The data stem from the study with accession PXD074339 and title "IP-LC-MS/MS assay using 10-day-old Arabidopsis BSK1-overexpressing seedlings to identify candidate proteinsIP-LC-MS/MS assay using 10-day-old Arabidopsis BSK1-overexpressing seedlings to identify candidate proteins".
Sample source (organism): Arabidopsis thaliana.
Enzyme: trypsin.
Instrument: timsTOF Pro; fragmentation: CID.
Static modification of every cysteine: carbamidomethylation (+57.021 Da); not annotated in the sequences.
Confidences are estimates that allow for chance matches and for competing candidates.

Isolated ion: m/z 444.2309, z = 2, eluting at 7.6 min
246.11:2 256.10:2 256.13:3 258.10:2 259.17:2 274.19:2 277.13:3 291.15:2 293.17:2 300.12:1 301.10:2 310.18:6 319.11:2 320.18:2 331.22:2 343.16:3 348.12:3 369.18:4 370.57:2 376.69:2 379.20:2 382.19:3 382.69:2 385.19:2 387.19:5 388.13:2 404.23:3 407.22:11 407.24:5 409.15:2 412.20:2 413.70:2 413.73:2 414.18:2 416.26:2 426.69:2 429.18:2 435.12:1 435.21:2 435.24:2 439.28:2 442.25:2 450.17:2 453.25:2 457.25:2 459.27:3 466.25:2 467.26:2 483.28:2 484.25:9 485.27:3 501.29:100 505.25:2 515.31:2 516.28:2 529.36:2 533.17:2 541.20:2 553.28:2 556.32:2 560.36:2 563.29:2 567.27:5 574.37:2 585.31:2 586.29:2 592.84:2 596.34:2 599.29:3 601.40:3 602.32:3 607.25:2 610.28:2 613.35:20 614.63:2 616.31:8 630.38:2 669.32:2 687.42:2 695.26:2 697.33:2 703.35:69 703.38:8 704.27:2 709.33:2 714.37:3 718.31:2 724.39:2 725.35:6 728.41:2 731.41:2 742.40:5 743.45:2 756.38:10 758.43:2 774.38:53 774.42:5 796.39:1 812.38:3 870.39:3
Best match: LASDPQTR (99%)
Molecular formula: C36H62N12O14
Theoretical neutral mass: 886.4508 Da
Share of listed intensity explained: 54%
Fragment annotation:
y3: 404.23
y4: 501.29
y5: 616.31
y6: 703.35
y7: 774.38
b4: 387.19
y4-H2O: 483.28
y4-NH3: 484.25
y5-NH3: 599.29
y6-H2O^2+: 343.16
y7-H2O: 756.38
b4-H2O: 369.18
prec-H2O^2+: 435.24